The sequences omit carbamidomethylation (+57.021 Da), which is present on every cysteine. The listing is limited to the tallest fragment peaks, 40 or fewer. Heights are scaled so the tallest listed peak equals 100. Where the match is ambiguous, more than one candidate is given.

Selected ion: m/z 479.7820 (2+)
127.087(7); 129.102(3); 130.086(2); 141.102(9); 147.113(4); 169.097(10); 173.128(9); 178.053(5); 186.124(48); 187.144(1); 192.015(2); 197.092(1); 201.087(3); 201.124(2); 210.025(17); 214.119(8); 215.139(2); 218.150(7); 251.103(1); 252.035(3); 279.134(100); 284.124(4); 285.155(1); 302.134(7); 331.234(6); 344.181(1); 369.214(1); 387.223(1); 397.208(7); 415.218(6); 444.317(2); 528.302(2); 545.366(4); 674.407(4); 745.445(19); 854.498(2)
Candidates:
  NVAETIIAK, high, 99%
Precursor error: -0.1 ppm | Matched intensity: 42% | From protein: Elongation factor G (fusA, Q31PV4) | Neutral mass: 957.549 Da
What each peak is: 129.102 = y1-H2O+; 130.086 = y1-NH3+; 147.113 = y1+; 186.124 = a2+; 197.092 = b2-NH3+; 201.124 = y2-NH3+; 214.119 = b2+; 218.150 = y2+; 284.124 = internal AET-H2O; 285.155 = b3+; 302.134 = internal AET; 331.234 = y3+; 344.181 = internal ETI; 415.218 = internal AETI; 444.317 = y4+; 545.366 = y5+; 674.407 = y6+; 745.445 = y7+

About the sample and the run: Organism: Synechococcus elongatus PCC 7942 = FACHB-805. Experimental condition: strain: PCC 7942; material: cells; genotype: sucrose export strain (CscB-SPS); extract: streptavidin-enriched biotinylated proteins; comparison: ManS-APEX2 bait versus parent strain without fusion. The enzyme used for digestion was trypsin. What were the spectra measured on? Q Exactive. Fragments with a clear isotope pattern were recalculated as singly charged ions.